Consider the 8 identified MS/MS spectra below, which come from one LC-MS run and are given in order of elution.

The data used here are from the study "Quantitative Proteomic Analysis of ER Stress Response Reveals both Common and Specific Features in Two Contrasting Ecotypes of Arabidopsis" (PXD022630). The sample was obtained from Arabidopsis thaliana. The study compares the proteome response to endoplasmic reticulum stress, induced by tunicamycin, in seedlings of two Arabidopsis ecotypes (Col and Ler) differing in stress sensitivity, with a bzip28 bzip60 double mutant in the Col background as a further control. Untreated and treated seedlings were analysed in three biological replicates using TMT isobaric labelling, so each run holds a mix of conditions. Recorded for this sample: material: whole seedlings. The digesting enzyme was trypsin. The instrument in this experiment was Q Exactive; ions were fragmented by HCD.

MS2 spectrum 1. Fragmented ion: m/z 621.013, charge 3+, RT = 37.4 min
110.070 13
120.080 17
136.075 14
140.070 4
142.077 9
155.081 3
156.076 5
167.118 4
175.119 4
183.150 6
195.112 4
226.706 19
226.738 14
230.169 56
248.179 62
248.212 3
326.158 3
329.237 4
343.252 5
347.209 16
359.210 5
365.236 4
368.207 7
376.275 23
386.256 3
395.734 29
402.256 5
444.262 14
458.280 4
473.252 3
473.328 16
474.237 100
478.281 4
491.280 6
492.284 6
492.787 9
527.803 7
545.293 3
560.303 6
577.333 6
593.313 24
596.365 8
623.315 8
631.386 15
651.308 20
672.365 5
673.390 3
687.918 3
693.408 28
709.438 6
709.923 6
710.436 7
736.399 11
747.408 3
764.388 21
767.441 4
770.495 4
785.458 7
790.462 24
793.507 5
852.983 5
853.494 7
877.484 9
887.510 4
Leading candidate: [+229.1629]-FNC[+57.0215]LIPPPPGYK[+229.1629] 0.90
PTMs: a TMT 6/10/11-plex tag on the N-terminus, carbamidomethylation on C3 and a TMT 6/10/11-plex tag on K12; Molecular formula: C83[13C]8H139N17[15N]2O20S; Theoretical neutral mass: 1860.0374 Da
Matched peaks:
110.070 13 ?
120.080 17 imm. F
136.075 14 imm. Y
140.070 4 ?
142.077 9 ?
155.081 3 internal-PG
156.076 5 ?
167.118 4 internal-PP-CO
175.119 4 ?
183.150 6 ?
195.112 4 internal-PP
226.706 19 ?
226.738 14 ?
230.169 56 cleaved tag
248.179 62 ?
248.212 3 ?
326.158 3 ?
329.237 4 ?
343.252 5 ?
347.209 16 y4^2+
359.210 5 ?
365.236 4 ?
368.207 7 ?
376.275 23 y1
386.256 3 ?
395.734 29 y5^2+
402.256 5 ?
444.262 14 y6^2+
458.280 4 ?
473.252 3 ?
473.328 16 ?
474.237 100 ?
478.281 4 ?
491.280 6 b2
492.284 6 ?
492.787 9 y7^2+
527.803 7 ?
545.293 3 ?
560.303 6 ?
577.333 6 ?
593.313 24 ?
596.365 8 y3
623.315 8 a3
631.386 15 ?
651.308 20 b3
672.365 5 ?
673.390 3 ?
687.918 3 ?
693.408 28 y4
709.438 6 ?
709.923 6 ?
710.436 7 ?
736.399 11 a4
747.408 3 ?
764.388 21 b4
767.441 4 ?
770.495 4 ?
785.458 7 ?
790.462 24 y5
793.507 5 ?
852.983 5 ?
853.494 7 ?
877.484 9 b5
887.510 4 y6

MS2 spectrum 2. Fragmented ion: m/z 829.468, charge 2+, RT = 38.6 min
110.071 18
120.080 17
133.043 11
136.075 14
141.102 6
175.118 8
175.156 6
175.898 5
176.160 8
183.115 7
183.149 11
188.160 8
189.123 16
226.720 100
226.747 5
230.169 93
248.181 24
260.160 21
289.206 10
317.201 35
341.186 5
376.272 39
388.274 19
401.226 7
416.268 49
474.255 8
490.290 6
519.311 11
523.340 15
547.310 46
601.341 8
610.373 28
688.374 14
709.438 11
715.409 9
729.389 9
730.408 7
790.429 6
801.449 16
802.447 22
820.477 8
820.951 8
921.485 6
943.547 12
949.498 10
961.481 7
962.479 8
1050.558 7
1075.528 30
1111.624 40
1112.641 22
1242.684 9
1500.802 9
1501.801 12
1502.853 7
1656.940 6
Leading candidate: [+229.1629]-SVMPASFVSFK[+229.1629] 0.99
PTMs: a TMT 6/10/11-plex tag on the N-terminus and a TMT 6/10/11-plex tag on K11; Molecular formula: C72[13C]8H126N14[15N]2O19S; Theoretical neutral mass: 1656.9315 Da
Matched peaks:
110.071 18 ?
120.080 17 imm. F
133.043 11 ?
136.075 14 ?
141.102 6 ?
175.118 8 ?
175.156 6 ?
175.898 5 ?
176.160 8 ?
183.115 7 ?
183.149 11 ?
188.160 8 ?
189.123 16 ?
226.720 100 ?
226.747 5 ?
230.169 93 cleaved tag
248.181 24 ?
260.160 21 ?
289.206 10 a1
317.201 35 b1
341.186 5 ?
376.272 39 y1
388.274 19 a2
401.226 7 ?
416.268 49 b2
474.255 8 ?
490.290 6 ?
519.311 11 a3
523.340 15 y2
547.310 46 b3
601.341 8 ?
610.373 28 y3
688.374 14 ?
709.438 11 y4
715.409 9 b5
729.389 9 ?
730.408 7 ?
790.429 6 ?
801.449 16 ?
802.447 22 b6
820.477 8 parent-H2O^2+
820.951 8 parent-NH3^2+
921.485 6 ?
943.547 12 y6
949.498 10 b7
961.481 7 ?
962.479 8 ?
1050.558 7 ?
1075.528 30 ?
1111.624 40 y8
1112.641 22 y8 iso1
1242.684 9 y9
1500.802 9 ?
1501.801 12 ?
1502.853 7 ?
1656.940 6 ?

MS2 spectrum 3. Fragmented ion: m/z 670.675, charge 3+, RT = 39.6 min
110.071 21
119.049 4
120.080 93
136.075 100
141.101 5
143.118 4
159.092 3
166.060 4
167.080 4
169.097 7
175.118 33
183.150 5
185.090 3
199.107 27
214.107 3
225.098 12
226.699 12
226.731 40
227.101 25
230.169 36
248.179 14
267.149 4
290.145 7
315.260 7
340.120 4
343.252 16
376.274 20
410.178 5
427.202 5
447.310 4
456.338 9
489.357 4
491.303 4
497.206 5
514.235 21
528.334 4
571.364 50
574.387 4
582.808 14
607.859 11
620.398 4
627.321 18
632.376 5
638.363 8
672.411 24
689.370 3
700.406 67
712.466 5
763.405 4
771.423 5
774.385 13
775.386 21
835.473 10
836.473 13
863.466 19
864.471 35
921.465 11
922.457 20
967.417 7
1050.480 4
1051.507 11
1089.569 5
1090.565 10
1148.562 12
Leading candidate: [+229.1629]-LLDEYPEFFISHDR 0.99
PTMs: a TMT 6/10/11-plex tag on the N-terminus; Molecular formula: C91[13C]4H137N20[15N]O27; Theoretical neutral mass: 2009.0097 Da
Matched peaks:
110.071 21 imm. H
119.049 4 ?
120.080 93 imm. F
136.075 100 imm. Y
141.101 5 ?
143.118 4 ?
159.092 3 ?
166.060 4 ?
167.080 4 ?
169.097 7 ?
175.118 33 y1
183.150 5 ?
185.090 3 ?
199.107 27 internal-PE-CO
214.107 3 y3^2+
225.098 12 internal-SH
226.699 12 ?
226.731 40 ?
227.101 25 internal-PE
230.169 36 cleaved tag
248.179 14 ?
267.149 4 ?
290.145 7 y2
315.260 7 a1
340.120 4 internal-SHD
343.252 16 b1
376.274 20 ?
410.178 5 y3-NH3
427.202 5 y3
447.310 4 ?
456.338 9 b2
489.357 4 ?
491.303 4 ?
497.206 5 y4-NH3
514.235 21 y4
528.334 4 ?
571.364 50 b3
574.387 4 ?
582.808 14 ?
607.859 11 ?
620.398 4 ?
627.321 18 y5
632.376 5 ?
638.363 8 ?
672.411 24 a4
689.370 3 ?
700.406 67 b4
712.466 5 ?
763.405 4 ?
771.423 5 ?
774.385 13 y6
775.386 21 ?
835.473 10 a5
836.473 13 ?
863.466 19 b5
864.471 35 ?
921.465 11 y7
922.457 20 ?
967.417 7 ?
1050.480 4 y8
1051.507 11 ?
1089.569 5 b7
1090.565 10 ?
1148.562 12 ?

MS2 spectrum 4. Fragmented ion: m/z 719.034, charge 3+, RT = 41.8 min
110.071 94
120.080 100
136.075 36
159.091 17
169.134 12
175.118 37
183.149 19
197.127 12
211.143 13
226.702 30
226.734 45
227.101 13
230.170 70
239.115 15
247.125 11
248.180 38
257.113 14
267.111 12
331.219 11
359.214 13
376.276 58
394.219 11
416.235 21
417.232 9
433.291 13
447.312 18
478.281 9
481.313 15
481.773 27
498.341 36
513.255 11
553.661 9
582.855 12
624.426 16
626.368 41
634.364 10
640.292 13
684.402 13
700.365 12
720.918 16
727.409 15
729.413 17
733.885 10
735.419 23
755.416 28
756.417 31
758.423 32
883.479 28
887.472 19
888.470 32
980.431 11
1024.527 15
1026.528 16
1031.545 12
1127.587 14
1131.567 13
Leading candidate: [+229.1629]-EGPLEQFTHEMEPLLR 0.99
PTMs: a TMT 6/10/11-plex tag on the N-terminus; Molecular formula: C93[13C]4H152N23[15N]O29S; Theoretical neutral mass: 2154.0982 Da
Matched peaks:
110.071 94 imm. H
120.080 100 imm. F
136.075 36 ?
159.091 17 ?
169.134 12 ?
175.118 37 y1
183.149 19 ?
197.127 12 ?
211.143 13 ?
226.702 30 ?
226.734 45 ?
227.101 13 ?
230.170 70 cleaved tag
239.115 15 ?
247.125 11 ?
248.180 38 ?
257.113 14 ?
267.111 12 ?
331.219 11 a1
359.214 13 b1
376.276 58 ?
394.219 11 ?
416.235 21 b2
417.232 9 b2 iso1
433.291 13 ?
447.312 18 ?
478.281 9 ?
481.313 15 y4-NH3
481.773 27 ?
498.341 36 y4
513.255 11 ?
553.661 9 ?
582.855 12 ?
624.426 16 ?
626.368 41 b4
634.364 10 ?
640.292 13 ?
684.402 13 ?
700.365 12 ?
720.918 16 ?
727.409 15 a5
729.413 17 ?
733.885 10 ?
735.419 23 ?
755.416 28 b5
756.417 31 ?
758.423 32 y6
883.479 28 b6
887.472 19 y7
888.470 32 ?
980.431 11 ?
1024.527 15 y8
1026.528 16 ?
1031.545 12 ?
1127.587 14 ?
1131.567 13 ?

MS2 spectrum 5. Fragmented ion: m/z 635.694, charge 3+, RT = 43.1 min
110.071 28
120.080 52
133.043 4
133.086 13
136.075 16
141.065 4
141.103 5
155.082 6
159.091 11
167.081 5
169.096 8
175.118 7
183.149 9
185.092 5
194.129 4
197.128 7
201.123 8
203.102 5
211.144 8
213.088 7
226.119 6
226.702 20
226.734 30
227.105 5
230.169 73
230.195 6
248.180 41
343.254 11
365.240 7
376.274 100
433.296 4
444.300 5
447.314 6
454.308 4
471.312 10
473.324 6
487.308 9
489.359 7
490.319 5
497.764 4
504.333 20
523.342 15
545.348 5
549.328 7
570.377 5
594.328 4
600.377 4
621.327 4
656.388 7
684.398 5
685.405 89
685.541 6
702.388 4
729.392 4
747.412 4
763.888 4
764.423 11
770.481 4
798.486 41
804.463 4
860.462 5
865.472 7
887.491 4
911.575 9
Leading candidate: [+229.1629]-GLAVDIIETEMQK[+229.1629] 0.99
PTMs: a TMT 6/10/11-plex tag on the N-terminus and a TMT 6/10/11-plex tag on K13; Molecular formula: C78[13C]8H147N17[15N]2O26S; Theoretical neutral mass: 1904.0694 Da
Matched peaks:
110.071 28 ?
120.080 52 ?
133.043 4 ?
133.086 13 ?
136.075 16 ?
141.065 4 ?
141.103 5 ?
155.082 6 ?
159.091 11 ?
167.081 5 ?
169.096 8 ?
175.118 7 ?
183.149 9 ?
185.092 5 ?
194.129 4 ?
197.128 7 ?
201.123 8 ?
203.102 5 ?
211.144 8 ?
213.088 7 ?
226.119 6 ?
226.702 20 ?
226.734 30 ?
227.105 5 ?
230.169 73 cleaved tag
230.195 6 ?
248.180 41 ?
343.254 11 ?
365.240 7 ?
376.274 100 y1
433.296 4 ?
444.300 5 ?
447.314 6 ?
454.308 4 ?
471.312 10 b3
473.324 6 ?
487.308 9 y2-NH3
489.359 7 ?
490.319 5 ?
497.764 4 y6^2+
504.333 20 y2
523.342 15 ?
545.348 5 ?
549.328 7 ?
570.377 5 b4
594.328 4 ?
600.377 4 ?
621.327 4 ?
656.388 7 ?
684.398 5 ?
685.405 89 b5
685.541 6 ?
702.388 4 ?
729.392 4 ?
747.412 4 y4-NH3
763.888 4 ?
764.423 11 y4
770.481 4 ?
798.486 41 b6
804.463 4 ?
860.462 5 ?
865.472 7 y5
887.491 4 ?
911.575 9 b7

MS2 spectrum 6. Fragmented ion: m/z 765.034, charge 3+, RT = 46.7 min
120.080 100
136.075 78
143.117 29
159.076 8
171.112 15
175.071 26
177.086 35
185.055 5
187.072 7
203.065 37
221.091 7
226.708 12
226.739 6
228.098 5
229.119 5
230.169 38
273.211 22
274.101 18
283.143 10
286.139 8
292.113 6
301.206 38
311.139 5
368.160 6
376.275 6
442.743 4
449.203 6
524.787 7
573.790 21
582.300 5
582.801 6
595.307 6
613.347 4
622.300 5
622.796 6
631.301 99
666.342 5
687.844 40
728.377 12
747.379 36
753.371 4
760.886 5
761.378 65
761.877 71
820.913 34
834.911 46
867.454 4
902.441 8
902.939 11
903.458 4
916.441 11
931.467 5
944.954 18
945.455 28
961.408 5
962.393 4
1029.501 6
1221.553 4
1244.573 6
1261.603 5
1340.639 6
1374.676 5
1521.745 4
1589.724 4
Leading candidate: [+229.1629]-APTNDRFDDLFFYGIDSA 0.99
PTMs: a TMT 6/10/11-plex tag on the N-terminus; Molecular formula: C102[13C]4H150N23[15N]O33; Theoretical neutral mass: 2292.0902 Da
Matched peaks:
120.080 100 imm. F
136.075 78 imm. Y
143.117 29 internal-GI-CO
159.076 8 y2-H2O
171.112 15 internal-GI
175.071 26 internal-DS-CO
177.086 35 y2
185.055 5 internal-DS-H2O
187.072 7 ?
203.065 37 internal-DS
221.091 7 internal-YG
226.708 12 ?
226.739 6 ?
228.098 5 ?
229.119 5 internal-DL
230.169 38 cleaved tag
273.211 22 a1
274.101 18 y3-H2O
283.143 10 internal-FY-CO
286.139 8 internal-GID
292.113 6 y3
301.206 38 b1
311.139 5 internal-FY
368.160 6 internal-FYG
376.275 6 ?
442.743 4 b6^2+
449.203 6 internal-YGID
524.787 7 ?
573.790 21 b8^2+
582.300 5 ?
582.801 6 ?
595.307 6 ?
613.347 4 b4
622.300 5 b9-H2O^2+
622.796 6 b9-NH3^2+
631.301 99 b9^2+
666.342 5 ?
687.844 40 b10^2+
728.377 12 b5
747.379 36 ?
753.371 4 ?
760.886 5 ?
761.378 65 b11^2+
761.877 71 b11^2+ iso1
820.913 34 ?
834.911 46 b12^2+
867.454 4 b6-NH3
902.441 8 ?
902.939 11 ?
903.458 4 ?
916.441 11 b13^2+
931.467 5 ?
944.954 18 b14^2+
945.455 28 b14^2+ iso1
961.408 5 ?
962.393 4 ?
1029.501 6 ?
1221.553 4 ?
1244.573 6 b9-NH3
1261.603 5 b9
1340.639 6 ?
1374.676 5 b10
1521.745 4 b11
1589.724 4 ?

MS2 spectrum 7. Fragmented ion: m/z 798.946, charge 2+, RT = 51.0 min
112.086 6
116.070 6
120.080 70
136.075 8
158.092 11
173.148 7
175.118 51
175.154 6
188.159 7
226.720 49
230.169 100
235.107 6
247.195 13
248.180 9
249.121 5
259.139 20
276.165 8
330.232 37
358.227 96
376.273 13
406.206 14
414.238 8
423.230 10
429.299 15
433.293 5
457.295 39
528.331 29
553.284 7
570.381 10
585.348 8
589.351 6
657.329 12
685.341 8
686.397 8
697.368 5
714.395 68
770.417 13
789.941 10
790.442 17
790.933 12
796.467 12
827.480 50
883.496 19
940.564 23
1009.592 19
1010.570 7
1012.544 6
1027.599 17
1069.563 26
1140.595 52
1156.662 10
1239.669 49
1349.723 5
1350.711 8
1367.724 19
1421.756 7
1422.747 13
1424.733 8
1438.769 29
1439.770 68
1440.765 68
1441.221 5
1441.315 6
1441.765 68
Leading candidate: [+229.1629]-QVAGEILSFFTR 0.99
PTMs: a TMT 6/10/11-plex tag on the N-terminus; Molecular formula: C71[13C]4H118N17[15N]O20; Theoretical neutral mass: 1595.8874 Da
Matched peaks:
112.086 6 imm. R-NH3
116.070 6 ?
120.080 70 imm. F
136.075 8 ?
158.092 11 y1-NH3
173.148 7 ?
175.118 51 y1
175.154 6 ?
188.159 7 ?
226.720 49 ?
230.169 100 cleaved tag
235.107 6 internal-SF
247.195 13 ?
248.180 9 ?
249.121 5 internal-FT
259.139 20 y2-NH3
276.165 8 y2
330.232 37 a1
358.227 96 b1
376.273 13 ?
406.206 14 y3-NH3
414.238 8 ?
423.230 10 y3
429.299 15 a2
433.293 5 ?
457.295 39 b2
528.331 29 b3
553.284 7 ?
570.381 10 ?
585.348 8 b4
589.351 6 ?
657.329 12 y5
685.341 8 ?
686.397 8 a5
697.368 5 b5-NH3
714.395 68 b5
770.417 13 y6
789.941 10 parent-H2O^2+
790.442 17 parent-NH3^2+
790.933 12 parent-NH3^2+ iso1
796.467 12 ?
827.480 50 b6
883.496 19 y7
940.564 23 b7
1009.592 19 b8-H2O
1010.570 7 b8-NH3
1012.544 6 y8
1027.599 17 b8
1069.563 26 y9
1140.595 52 y10
1156.662 10 b9-H2O
1239.669 49 y11
1349.723 5 ?
1350.711 8 ?
1367.724 19 ?
1421.756 7 ?
1422.747 13 ?
1424.733 8 ?
1438.769 29 ?
1439.770 68 ?
1440.765 68 ?
1441.221 5 ?
1441.315 6 ?
1441.765 68 ?

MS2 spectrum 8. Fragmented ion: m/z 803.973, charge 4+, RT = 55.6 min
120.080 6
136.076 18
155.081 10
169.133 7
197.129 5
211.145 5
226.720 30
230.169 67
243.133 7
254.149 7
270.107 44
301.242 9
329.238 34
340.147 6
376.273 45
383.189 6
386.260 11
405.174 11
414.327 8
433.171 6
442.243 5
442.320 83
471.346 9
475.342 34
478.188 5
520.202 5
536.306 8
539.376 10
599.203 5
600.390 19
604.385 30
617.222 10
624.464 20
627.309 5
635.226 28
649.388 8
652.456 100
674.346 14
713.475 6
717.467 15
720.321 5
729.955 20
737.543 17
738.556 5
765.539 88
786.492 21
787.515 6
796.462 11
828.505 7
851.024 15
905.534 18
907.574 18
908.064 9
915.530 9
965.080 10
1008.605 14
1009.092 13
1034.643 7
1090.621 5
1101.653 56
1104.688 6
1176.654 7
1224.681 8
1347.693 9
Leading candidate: [+229.1629]-VIPIIPGDYSDLELK[+229.1629]PVGMLEVK[+229.1629] 0.99
PTMs: a TMT 6/10/11-plex tag on the N-terminus, a TMT 6/10/11-plex tag on K15 and a TMT 6/10/11-plex tag on K23; Molecular formula: C141[13C]12H253N28[15N]3O40S; Theoretical neutral mass: 3211.8750 Da
Matched peaks:
120.080 6 ?
136.076 18 imm. Y
155.081 10 internal-PG
169.133 7 internal-PV-CO
197.129 5 internal-PV
211.145 5 internal-IP
226.720 30 ?
230.169 67 cleaved tag
243.133 7 internal-LE
254.149 7 internal-PVG
270.107 44 internal-PGD
301.242 9 a1
329.238 34 b1
340.147 6 ?
376.273 45 y1
383.189 6 internal-IPGD
386.260 11 ?
405.174 11 ?
414.327 8 a2
433.171 6 internal-PGDY
442.243 5 ?
442.320 83 b2
471.346 9 internal-LK[+229.1629]
475.342 34 y2
478.188 5 ?
520.202 5 internal-PGDYS
536.306 8 ?
539.376 10 b3
599.203 5 ?
600.390 19 internal-ELK[+229.1629]
604.385 30 y3
617.222 10 ?
624.464 20 a4
627.309 5 internal-PVGMLE
635.226 28 internal-PGDYSD
649.388 8 ?
652.456 100 b4
674.346 14 ?
713.475 6 internal-LELK[+229.1629]
717.467 15 y4
720.321 5 ?
729.955 20 y9^2+
737.543 17 a5
738.556 5 a5 iso1
765.539 88 b5
786.492 21 y10^2+
787.515 6 ?
796.462 11 ?
828.505 7 ?
851.024 15 y11^2+
905.534 18 y6
907.574 18 y12^2+
908.064 9 y12^2+ iso1
915.530 9 ?
965.080 10 y13^2+
1008.605 14 y14^2+
1009.092 13 y14^2+ iso1
1034.643 7 b8
1090.621 5 ?
1101.653 56 y8
1104.688 6 ?
1176.654 7 ?
1224.681 8 y18^2+
1347.693 9 ?